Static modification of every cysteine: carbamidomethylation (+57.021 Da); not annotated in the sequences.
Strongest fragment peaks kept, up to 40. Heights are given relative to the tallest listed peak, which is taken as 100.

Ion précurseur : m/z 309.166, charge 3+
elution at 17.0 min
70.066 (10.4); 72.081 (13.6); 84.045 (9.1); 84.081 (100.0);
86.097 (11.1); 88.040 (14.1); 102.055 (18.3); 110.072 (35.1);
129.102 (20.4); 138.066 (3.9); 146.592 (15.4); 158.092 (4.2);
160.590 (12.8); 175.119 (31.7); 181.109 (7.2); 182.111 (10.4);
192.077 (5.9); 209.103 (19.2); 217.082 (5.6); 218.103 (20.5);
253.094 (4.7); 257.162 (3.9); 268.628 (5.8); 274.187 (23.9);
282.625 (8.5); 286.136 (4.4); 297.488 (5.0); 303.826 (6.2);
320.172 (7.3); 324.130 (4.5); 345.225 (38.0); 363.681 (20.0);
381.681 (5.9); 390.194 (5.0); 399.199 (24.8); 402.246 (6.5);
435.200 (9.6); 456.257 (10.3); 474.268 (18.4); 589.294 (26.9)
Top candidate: KAHDEAVR 0.99
Formula: C38H64N14O13; Theoretical neutral mass: 924.4777 Da; Explained intensity: 81%; Backbone bonds with an ion: 7 of 7; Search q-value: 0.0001; Source protein: Pescadillo homolog (PES1, O00541); Location: 570-577; Protein's organism: Homo sapiens; Measured neutral mass: 924.476 Da; Order not fixed by the main ion series: none
Assigned peaks: 175.119 [y1+] | 274.187 [y2+] | 345.225 [y3+] | 474.268 [y4+] | 589.294 [y5+] | 363.681 [y6++] | 399.199 [y7++] | 158.092 [y1-NH3+] | 257.162 [y2-NH3+] | 456.257 [y4-H2O+] | 390.194 [y7-H2O++] | 320.172 [b3-NH3+] | 160.590 [b3-NH3++] | 435.200 [b4-NH3+] | 218.103 [b4-NH3++] | 282.625 [b5-NH3++] | 181.109 [internal AH-CO] | 209.103 [internal AH] | 253.094 [internal HD] | 324.130 [internal AHD] | 72.081 [imm. V] | 84.045 [imm. E-H2O] | 84.081 [imm. K-NH3] | 88.040 [imm. D] | 102.055 [imm. E] | 110.072 [imm. H]

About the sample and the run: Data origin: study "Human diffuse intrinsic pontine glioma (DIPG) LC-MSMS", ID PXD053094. The sample was obtained from Homo sapiens. Experimental condition: material: anti-Flag immunoprecipitate from whole-cell lysate; extract: Flag affinity pull-down, SDS-PAGE gel bands. Proteins were subjected to digestion with trypsin. Measured on Q Exactive HF (HCD).